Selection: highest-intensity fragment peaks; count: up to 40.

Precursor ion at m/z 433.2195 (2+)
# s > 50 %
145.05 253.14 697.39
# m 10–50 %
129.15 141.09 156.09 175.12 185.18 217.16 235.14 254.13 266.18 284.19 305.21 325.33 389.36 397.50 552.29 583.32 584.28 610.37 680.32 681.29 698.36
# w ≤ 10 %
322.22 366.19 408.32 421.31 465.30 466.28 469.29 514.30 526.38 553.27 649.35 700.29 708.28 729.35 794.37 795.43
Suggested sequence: APNGGFFR [confident]
Modified residues: none
Theoretical neutral mass: 864.4242 Da
Precursor mass error: +0.2 ppm
Bonds covered: 7 of 7
Source protein: Glutamate receptor ionotropic, delta-2 (Grid2, Q61625)
Location: 969-976
Organism: Mus musculus
Measured neutral mass: 864.424 Da
Order not shown by the fragments: none
Labelled peaks: 175.12 = y1, 322.22 = y2, 469.29 = y3, 526.38 = y4, 583.32 = y5, 697.39 = y6, 794.37 = y7, 305.21 = y2-NH3, 680.32 = y6-NH3, 266.18 = b3-NH3, 141.09 = a2, 584.28 = y5 M+1, 681.29 = y6-NH3 M+1

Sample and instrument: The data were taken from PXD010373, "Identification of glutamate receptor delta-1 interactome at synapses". The sample is from Mus musculus. Sample details: strain: Swiss; material: brain synaptic membrane fraction; time: postnatal day 15; extract: immunoprecipitation, on-bead tryptic digest. Proteins were digested with trypsin. Instrument and fragmentation method: Orbitrap Fusion Lumos, HCD. The fragment scans are low resolution (about ±0.5 m/z).